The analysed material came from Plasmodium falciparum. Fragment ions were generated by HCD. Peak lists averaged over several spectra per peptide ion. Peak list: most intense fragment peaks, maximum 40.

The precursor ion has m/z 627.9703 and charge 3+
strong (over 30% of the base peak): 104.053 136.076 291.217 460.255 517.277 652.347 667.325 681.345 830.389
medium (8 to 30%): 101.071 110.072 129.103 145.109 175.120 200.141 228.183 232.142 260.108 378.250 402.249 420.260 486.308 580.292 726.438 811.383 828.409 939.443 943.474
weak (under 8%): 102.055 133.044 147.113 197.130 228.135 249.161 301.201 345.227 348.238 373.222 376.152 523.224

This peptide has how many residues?
13 residues in total.

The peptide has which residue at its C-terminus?
Lysine [K].

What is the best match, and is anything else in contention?
[iTRAQ4plex]-SIDGYMQLYSC[Carbamidomethyl]EK[iTRAQ4plex]
Reliability: 0.99

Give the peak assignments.
imm Q	101.071
imm E	102.055
imm M	104.053
imm C(cam)	133.044
imm Y	136.076
whole tag	145.109
b1	232.142
int. MQ	260.108
y1	291.217
b2	345.227
y2-H2O	402.249
y2	420.260
b3	460.255
b4	517.277
y3	580.292
y4	667.325
b6	811.383
y5	830.389
b7	939.443
y6	943.474

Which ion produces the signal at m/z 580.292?
m/z 580.292: y3, the last 3 residues (CEK), charge 1+.